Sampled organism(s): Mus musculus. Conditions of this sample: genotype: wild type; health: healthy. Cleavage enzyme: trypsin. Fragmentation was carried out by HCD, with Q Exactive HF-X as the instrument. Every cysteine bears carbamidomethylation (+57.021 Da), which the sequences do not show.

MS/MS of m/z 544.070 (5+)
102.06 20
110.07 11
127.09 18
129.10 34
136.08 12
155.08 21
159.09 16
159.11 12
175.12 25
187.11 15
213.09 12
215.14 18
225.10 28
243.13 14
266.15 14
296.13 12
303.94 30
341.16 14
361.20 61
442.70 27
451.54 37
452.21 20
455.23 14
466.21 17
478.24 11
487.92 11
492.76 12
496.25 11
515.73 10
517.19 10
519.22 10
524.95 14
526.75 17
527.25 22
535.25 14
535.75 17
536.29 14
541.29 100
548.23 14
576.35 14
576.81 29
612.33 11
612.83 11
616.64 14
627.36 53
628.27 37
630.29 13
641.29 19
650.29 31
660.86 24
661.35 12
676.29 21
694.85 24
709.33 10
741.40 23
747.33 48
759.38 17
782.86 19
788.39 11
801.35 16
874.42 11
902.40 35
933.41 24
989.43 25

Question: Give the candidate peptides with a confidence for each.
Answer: SHASLPSDHHETPPAAPDKNPQNIR
Posterior probability: 99%

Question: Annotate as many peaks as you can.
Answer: 102.06 imm. E; 110.07 imm. H; 175.12 y1; 225.10 b2; 266.15 internal PPA; 296.13 b3; 361.20 y9 3+; 452.21 internal PAAPD; 455.23 internal PDKN; 466.21 b13 3+; 478.24 b5-H2O; 492.76 y8 2+; 496.25 b5; 535.25 b10 2+; 535.75 b10 2+ iso1; 541.29 y9 2+; 576.81 y10 2+; 612.33 y11 2+; 612.83 y11 2+ iso1; 627.36 y5; 641.29 b12-H2O 2+; 650.29 b12 2+; 660.86 y12 2+; 741.40 y6; 782.86 b15 2+
Probably mixed in: GPWAQDEER, charge 2, m/z 544.25; its peaks: 155.08 b2; 548.23 y4; 676.29 y5; 747.33 y6; 933.41 y7